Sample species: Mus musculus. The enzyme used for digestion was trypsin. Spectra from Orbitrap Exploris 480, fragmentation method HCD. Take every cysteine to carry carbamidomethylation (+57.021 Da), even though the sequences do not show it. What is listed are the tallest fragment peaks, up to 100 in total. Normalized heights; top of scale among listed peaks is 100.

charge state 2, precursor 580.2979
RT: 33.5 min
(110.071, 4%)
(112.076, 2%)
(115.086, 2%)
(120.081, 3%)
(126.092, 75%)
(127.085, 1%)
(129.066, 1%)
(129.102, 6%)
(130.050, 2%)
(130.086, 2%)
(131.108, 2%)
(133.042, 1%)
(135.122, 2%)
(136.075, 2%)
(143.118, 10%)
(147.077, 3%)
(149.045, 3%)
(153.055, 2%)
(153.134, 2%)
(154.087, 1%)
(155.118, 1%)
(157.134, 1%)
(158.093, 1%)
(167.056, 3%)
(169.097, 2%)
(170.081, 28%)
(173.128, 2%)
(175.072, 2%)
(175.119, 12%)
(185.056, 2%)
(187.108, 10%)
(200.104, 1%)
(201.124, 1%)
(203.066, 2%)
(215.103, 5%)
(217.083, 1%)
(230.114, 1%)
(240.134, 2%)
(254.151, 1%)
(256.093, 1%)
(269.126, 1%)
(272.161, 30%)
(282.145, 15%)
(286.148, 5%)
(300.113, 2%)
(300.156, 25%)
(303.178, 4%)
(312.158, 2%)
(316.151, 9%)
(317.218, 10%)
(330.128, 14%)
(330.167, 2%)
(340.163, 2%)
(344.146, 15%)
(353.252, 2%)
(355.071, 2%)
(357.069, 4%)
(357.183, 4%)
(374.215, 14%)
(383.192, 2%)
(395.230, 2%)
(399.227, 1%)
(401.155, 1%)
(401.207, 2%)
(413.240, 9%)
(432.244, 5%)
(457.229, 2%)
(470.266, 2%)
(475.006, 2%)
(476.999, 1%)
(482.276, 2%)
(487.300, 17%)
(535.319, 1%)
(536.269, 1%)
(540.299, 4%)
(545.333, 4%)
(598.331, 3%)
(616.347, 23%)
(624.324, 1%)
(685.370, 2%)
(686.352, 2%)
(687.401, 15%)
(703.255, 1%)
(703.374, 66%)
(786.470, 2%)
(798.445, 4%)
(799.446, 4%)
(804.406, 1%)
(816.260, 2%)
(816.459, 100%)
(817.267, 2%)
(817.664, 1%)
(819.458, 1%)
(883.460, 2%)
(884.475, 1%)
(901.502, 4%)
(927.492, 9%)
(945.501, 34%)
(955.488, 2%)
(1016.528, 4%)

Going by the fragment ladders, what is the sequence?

The precursor sits at m/z 580.2979 with charge 2+, so the neutral mass is 1158.581 Da.

From a start of water plus a proton (19.018), the y ions read from the C-terminal end:
y1 175.119: +156.101 = R
y2 303.178: +128.059 = Q
y3 374.215: +71.037 = A
y4 487.300: +113.085 = L/I
y5 616.347: +129.047 = E
y6 703.374: +87.027 = S
y7 816.459: +113.085 = L/I
y8 945.501: +129.042 = E
What remains between the final y ion and the whole peptide (MH+)? 214.09 = maybe D + V; order not shown

b ladder as read from the N-terminus, with a proton (1.007) as the base:
b ion 344.146: +343.139 = an unassigned stretch
b ion 457.229: +113.083 = L/I

These steps get as far as <214.09>ELSELAQR, leaving the gaps open. Mass does not tell L from I, so L stands for either.

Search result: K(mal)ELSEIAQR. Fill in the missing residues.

214.09 Da is K(mal), whose residues add up to 214.095.
Whole peptide: calculated 1158.588 Da, measured 1158.581.

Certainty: fairly confident, 90%
Assigned peaks: 175.119: y1, 303.178: y2, 374.215: y3, 487.300: y4, 616.347: y5, 703.374: y6, 816.459: y7, 945.501: y8, 344.146: b2, 457.229: b3, 158.093: y1-NH3, 286.148: y2-NH3, 598.331: y5-H2O, 685.370: y6-H2O, 686.352: y6-NH3, 798.445: y7-H2O, 927.492: y8-H2O, 187.108: a1, 316.151: a2, 173.128: internal LS-CO, 200.104: internal AQ, 201.124: internal LS, 217.083: internal SE, 312.158: internal ELS-H2O, 330.167: internal ELS